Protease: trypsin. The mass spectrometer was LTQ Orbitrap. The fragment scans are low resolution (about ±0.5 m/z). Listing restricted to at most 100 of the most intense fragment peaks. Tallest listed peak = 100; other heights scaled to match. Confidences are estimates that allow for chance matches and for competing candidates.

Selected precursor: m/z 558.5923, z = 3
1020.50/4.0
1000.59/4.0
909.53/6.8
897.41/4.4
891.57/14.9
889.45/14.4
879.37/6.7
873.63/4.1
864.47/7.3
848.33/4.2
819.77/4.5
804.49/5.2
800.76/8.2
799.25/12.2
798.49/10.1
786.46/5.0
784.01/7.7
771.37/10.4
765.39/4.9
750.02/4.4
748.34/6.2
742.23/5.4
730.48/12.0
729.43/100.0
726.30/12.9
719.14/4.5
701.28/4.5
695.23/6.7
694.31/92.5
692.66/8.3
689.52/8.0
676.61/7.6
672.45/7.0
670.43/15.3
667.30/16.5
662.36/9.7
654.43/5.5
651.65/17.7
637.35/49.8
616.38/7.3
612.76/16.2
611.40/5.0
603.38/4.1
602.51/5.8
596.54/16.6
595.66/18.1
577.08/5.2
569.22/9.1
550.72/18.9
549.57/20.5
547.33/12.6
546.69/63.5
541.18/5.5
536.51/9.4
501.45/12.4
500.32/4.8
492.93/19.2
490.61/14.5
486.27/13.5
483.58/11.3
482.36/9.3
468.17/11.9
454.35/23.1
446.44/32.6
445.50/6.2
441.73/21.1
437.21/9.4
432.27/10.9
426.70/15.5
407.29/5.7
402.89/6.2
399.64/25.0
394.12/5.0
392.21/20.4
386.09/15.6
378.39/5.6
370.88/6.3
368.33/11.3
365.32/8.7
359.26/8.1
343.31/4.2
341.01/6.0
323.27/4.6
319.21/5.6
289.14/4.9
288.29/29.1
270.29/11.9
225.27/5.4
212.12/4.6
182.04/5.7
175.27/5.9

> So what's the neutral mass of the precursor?
1672.755 Da [(m/z − 1.00728) × 3].

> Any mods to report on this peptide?
Yes. Reportable: phosphorylation on S17.

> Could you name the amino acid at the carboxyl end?
R = arginine.

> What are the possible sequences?
QAPAGPGDAGSAGPVVS[Phospho]R
Confidence: probable
Other candidates: QAPAGPGDAGS[Phospho]AGPVVSR, outside chance
The site of the modification is ambiguous.

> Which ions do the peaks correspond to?
343.31 (y3-H3PO4); 368.33 (b4); 407.29 (b5-H2O); 426.70 (y8++); 441.73 (y10-H3PO4++); 446.44 (b11-H2O++ or y9-H2O++); 490.61 (y10++ or b12++); 637.35 (y5); 667.30 (y7-H3PO4 or b16++); 689.52 (y15++); 694.31 (y6 or b8)